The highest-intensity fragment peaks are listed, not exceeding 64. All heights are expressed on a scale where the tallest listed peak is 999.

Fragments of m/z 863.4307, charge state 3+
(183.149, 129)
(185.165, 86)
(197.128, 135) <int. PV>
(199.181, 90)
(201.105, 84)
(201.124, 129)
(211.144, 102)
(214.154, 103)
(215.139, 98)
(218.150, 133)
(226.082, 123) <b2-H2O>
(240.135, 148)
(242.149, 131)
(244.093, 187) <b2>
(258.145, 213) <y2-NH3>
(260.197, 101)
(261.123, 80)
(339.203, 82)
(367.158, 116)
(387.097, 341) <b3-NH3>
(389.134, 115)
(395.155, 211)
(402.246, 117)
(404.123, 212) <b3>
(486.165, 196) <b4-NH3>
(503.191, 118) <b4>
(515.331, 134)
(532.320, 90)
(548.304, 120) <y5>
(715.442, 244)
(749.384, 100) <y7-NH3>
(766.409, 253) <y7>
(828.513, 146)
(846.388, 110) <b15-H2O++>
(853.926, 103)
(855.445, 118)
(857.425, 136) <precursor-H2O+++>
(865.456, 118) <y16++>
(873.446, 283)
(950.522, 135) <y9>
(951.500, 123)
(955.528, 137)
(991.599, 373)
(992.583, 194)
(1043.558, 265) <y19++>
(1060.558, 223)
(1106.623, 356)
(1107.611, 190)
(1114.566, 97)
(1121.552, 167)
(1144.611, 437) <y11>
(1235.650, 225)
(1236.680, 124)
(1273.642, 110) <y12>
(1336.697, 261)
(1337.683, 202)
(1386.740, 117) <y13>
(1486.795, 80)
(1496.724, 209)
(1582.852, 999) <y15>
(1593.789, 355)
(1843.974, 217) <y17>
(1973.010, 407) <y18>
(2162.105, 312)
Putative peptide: QDC[Carbamidomethyl]VLENFPVLEGHAIFASSVQK
P(correct): 0.99
Mods: carbamidomethylation on C3 | Elemental formula: C115H178N30O36S | Calculated mass: 2587.2741 Da | Mass error: -1.5 ppm | Matched intensity: 43% | Backbone bonds with an ion: 13 of 22 | Source protein: Caspase 20, apoptosis-related cysteine peptidase isoform X1 (casp20, A0AC58JPZ3) | Position in protein: 80-102 | Taxon: Danio rerio | Neutral mass: 2587.270 Da | Order taken from the database: Q1-D2, P9-V10, G13-H14, A15-I16, F17-A18, S19-K23

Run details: Sample origin: Danio rerio. Conditions of this sample: material: regenerating mandible tissue. The digestion used trypsin. Run on Q Exactive HF. The peak lists were processed by MaxQuant, which moves fragments of known charge to their 1+ m/z.